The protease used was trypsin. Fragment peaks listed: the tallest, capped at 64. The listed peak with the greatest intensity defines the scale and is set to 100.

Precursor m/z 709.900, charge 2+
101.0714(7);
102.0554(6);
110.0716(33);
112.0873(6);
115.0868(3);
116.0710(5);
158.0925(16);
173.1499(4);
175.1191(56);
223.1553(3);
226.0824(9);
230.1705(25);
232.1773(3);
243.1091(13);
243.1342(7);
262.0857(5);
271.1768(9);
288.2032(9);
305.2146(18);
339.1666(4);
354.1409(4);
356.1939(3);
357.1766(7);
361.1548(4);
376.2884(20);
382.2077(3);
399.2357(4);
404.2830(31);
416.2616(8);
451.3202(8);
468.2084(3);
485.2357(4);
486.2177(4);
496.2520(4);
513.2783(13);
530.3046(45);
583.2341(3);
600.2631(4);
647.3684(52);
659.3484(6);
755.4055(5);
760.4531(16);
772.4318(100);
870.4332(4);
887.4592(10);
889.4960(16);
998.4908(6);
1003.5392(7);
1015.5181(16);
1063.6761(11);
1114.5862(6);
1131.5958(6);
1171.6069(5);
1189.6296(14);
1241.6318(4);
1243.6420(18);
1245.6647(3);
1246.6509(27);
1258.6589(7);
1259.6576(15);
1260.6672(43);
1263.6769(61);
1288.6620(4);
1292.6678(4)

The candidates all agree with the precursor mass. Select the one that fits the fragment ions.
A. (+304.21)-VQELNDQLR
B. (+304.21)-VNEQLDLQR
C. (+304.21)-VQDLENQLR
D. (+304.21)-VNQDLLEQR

(+304.21)-VQDLENQLR, labeled C.

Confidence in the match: 99%
Fragment matches:
175.1191	y1
288.2032	y2
416.2616	y3
530.3046	y4
659.3484	y5
772.4318	y6
887.4592	y7
1015.5181	y8
404.2830	b1
647.3684	b3
760.4531	b4
889.4960	b5
1003.5392	b6
1131.5958	b7
158.0925	y1-NH3
271.1768	y2-NH3
399.2357	y3-NH3
513.2783	y4-NH3
755.4055	y6-NH3
870.4332	y7-NH3
998.4908	y8-NH3
376.2884	a1
243.1091	int NQ
243.1342	int LE
356.1939	int NQL
357.1766	int QDL
485.2357	int LENQ
486.2177	int QDLE
101.0714	immonium Q
102.0554	immonium E
112.0873	immonium R-NH3
305.2146	intact tag